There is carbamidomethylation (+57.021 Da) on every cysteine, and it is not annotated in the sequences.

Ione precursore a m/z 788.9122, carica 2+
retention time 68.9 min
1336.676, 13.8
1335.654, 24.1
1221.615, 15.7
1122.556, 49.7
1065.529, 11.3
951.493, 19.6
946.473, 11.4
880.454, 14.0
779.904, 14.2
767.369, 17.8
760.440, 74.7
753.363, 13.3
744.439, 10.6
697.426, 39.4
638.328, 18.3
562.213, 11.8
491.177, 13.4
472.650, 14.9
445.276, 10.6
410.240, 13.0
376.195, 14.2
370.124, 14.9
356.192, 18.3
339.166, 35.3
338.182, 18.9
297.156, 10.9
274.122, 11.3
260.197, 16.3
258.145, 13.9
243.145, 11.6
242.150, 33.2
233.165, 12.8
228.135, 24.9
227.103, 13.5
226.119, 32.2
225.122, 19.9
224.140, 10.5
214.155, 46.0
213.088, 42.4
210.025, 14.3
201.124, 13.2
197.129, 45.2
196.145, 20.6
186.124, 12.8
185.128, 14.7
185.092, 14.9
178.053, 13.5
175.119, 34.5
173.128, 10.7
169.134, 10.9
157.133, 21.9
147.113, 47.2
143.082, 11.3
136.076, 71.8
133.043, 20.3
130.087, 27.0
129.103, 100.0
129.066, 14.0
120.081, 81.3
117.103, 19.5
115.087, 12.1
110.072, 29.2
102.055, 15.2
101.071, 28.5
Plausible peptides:
1. QINVGNALEYVSRN: very likely, 90%
Elemental formula: C67H109N21O23; Error: +5.9 ppm; Explained intensity: 33%; Species: Homo sapiens; Observed mass: 1575.810 Da
Fragment assignments: 136.08 Y immonium; 1122.56 y(10); 214.16 a(2); 339.17 b(3)-17; 242.15 b(2); 101.07 a(1); 1335.65 y(12); 225.12 b(2)-17; 951.49 y(8); 338.18 b(3)-18; 356.19 b(3); 638.33 y(5); 767.37 y(6); 1221.62 y(11); 102.06 E immonium; 376.20 y(3); 779.90 p-18(2+); 880.45 y(7); 1065.53 y(9); 224.14 b(2)-18

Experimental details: Organism(s): Homo sapiens. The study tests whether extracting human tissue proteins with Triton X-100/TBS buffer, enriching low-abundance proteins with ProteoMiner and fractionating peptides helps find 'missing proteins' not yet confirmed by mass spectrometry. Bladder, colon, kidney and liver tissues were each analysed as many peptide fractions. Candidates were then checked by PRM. Recorded for this sample: material: colon tissue; method: LC-MS/MS, Q Exactive HF. These are HCD spectra.